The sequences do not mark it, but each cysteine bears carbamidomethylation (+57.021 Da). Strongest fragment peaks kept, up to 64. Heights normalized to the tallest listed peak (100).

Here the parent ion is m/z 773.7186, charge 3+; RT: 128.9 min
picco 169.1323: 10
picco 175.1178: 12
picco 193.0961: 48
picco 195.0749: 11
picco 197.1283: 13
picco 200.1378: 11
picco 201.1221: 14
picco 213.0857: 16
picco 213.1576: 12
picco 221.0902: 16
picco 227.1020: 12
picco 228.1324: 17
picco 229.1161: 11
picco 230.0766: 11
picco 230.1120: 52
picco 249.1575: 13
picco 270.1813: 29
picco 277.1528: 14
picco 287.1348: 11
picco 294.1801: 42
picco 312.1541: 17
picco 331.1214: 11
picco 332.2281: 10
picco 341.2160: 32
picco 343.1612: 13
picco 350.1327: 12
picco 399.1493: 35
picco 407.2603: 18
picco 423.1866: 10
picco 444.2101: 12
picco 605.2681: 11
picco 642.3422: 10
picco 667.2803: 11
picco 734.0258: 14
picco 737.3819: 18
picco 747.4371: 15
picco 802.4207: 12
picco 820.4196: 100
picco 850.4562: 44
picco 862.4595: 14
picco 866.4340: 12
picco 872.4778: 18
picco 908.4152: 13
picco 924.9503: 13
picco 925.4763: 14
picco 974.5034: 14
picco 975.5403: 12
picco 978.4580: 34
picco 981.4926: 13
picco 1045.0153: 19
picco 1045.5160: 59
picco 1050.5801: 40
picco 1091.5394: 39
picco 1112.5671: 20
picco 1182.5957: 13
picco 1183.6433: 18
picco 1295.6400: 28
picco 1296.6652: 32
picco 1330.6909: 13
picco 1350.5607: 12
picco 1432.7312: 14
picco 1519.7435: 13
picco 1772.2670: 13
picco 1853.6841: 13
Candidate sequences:
#1 TQGALN[Deamidated]DVSHNMSLLTNDLFK - 65%
#2 TQGALNDVSHN[Deamidated]MSLLTNDLFK - 25%
Same sequence; the site is what is uncertain.
Interpreted peaks, taking the likeliest candidate:
y19^2+: 1045.52
b2: 230.11
y7: 850.46
y2: 294.18
y9: 1050.58
y3: 407.26
y6: 737.38
b2-17: 213.09
y12: 1432.73
y2-17: 277.15
internal NDL: 343.16
y13: 1519.74
y16^2+: 924.95
y17^2+: 981.49
internal LTND: 444.21
internal TND: 331.12
b3: 287.13

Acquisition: Source species: Mytilus edulis. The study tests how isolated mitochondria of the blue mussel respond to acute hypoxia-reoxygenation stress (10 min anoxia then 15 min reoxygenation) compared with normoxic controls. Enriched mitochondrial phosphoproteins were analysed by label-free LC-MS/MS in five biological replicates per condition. Conditions of this sample: material: digestive gland mitochondria; extract: phosphoprotein enrichment; treatment: hypoxia-reoxygenation (10 min anoxia, 15 min reoxygenation). Digest: trypsin. For these measurements the instrument was Q Exactive.